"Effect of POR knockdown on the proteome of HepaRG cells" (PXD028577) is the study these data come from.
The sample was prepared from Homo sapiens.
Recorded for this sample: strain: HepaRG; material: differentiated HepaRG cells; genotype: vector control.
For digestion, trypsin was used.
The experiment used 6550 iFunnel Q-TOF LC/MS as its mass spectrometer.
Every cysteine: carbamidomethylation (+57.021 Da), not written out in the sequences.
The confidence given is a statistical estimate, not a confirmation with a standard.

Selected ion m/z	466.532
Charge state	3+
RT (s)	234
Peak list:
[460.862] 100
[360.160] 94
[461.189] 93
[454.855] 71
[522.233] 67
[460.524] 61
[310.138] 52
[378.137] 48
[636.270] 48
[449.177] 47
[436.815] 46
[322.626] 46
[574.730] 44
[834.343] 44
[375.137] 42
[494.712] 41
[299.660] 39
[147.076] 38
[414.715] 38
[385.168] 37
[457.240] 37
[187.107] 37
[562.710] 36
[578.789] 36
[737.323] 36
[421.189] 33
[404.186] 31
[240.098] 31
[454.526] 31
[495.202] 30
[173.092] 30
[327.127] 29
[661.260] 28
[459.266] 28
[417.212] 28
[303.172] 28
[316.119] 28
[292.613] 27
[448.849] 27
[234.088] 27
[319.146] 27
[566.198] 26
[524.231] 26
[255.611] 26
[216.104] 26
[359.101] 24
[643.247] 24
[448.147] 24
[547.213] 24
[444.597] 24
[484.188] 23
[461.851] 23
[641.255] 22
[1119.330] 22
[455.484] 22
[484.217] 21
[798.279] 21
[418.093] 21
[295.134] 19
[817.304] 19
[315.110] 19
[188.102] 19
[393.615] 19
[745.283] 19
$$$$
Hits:
1. VDCTANTNTCNK (secure, 99%)
Modifications: only the fixed ones
Intensity explained: 31%
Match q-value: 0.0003
Protein match: Protein disulfide-isomerase A3 (PDIA3, P30101)
Protein positions: 83-94
Organism: Homo sapiens
Identified fragments: a2 187.11, y6-H2O^2+ 360.16, b3 375.14, y3 421.19, int(DCTA) 448.15, precursor-H2O^3+ 460.52, precursor-NH3^3+ 460.86, y4 522.23, b5 547.21, y5 636.27, y11-NH3^2+ 641.26, b6-H2O 643.25, b6 661.26, y6 737.32, b7-NH3 745.28, y7-NH3 834.34